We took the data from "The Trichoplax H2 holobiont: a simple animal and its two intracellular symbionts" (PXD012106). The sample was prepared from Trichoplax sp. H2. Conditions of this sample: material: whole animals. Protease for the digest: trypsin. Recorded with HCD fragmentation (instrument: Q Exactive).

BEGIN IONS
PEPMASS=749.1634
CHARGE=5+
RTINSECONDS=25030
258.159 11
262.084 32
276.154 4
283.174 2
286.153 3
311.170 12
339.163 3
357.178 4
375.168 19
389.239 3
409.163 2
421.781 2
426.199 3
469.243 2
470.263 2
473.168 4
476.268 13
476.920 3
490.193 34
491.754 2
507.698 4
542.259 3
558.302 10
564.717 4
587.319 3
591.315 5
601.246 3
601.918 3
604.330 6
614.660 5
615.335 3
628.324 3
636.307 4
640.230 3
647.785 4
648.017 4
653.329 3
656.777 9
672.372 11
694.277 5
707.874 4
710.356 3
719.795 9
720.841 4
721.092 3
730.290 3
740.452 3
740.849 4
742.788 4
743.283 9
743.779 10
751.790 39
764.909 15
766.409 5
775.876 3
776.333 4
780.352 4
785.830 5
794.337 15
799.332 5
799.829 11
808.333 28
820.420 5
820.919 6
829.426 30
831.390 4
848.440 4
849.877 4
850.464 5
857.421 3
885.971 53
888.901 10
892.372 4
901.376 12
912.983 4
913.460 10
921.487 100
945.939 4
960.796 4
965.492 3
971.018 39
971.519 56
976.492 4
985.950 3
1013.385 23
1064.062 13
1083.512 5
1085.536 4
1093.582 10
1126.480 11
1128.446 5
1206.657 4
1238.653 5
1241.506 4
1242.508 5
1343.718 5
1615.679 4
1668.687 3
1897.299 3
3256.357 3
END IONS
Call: M[+15.9949]NLDPFEGHSDQDLWVALENAHLKDFVQSLEK
Reliability: very strong
Other possibilities: nothing close
Mods: oxidation on M1
Intensity explained: 70%
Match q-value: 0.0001
Precursor neutral mass: 3740.781 Da
Stretches of unproven order: M1-N2, P5-Q12, F26-V27, E31-K32
Ion assignments: 276.154 (y2+ +EK), 389.239 (y3+ +L), 476.268 (y4+ +S), 604.330 (y5+ +Q), 850.464 (y7+ +FV), 965.492 (y8+ +D), 1093.582 (y9+ +K), 1206.657 (y10+ +L), 1343.718 (y11+ +H), 672.372 (y11++), 707.874 (y12++ +A), 764.909 (y13++ +N), 829.426 (y14++ +E), 885.971 (y15++ +L), 921.487 (y16++ +A), 614.660 (y16+++), 971.018 (y17++ +V), 1064.062 (y18++ +W), 262.084 (b2+ +M[+15.9949]N), 375.168 (b3+ +L), 490.193 (b4+ +D), 694.277 (b12++), 751.790 (b13++ +D), 1615.679 (b14+ +L), 808.333 (b14++), 901.376 (b15++ +W), 820.420 (y14-H2O++), 820.919 (y14-NH3++), 912.983 (y16-NH3++), 311.170 (b3-CH4SO+), 426.199 (b4-CH4SO+), 473.168 (b4-NH3+), 742.788 (b13-H2O++), 743.283 (b13-NH3++), 799.332 (b14-H2O++), 799.829 (b14-NH3++), 892.372 (b15-H2O++), 258.159 (WV-CO internal), 286.153 (WV internal), 357.178 (QDL internal), 743.779 (b13-NH3++ 13C), 971.519 (y17++ 13C)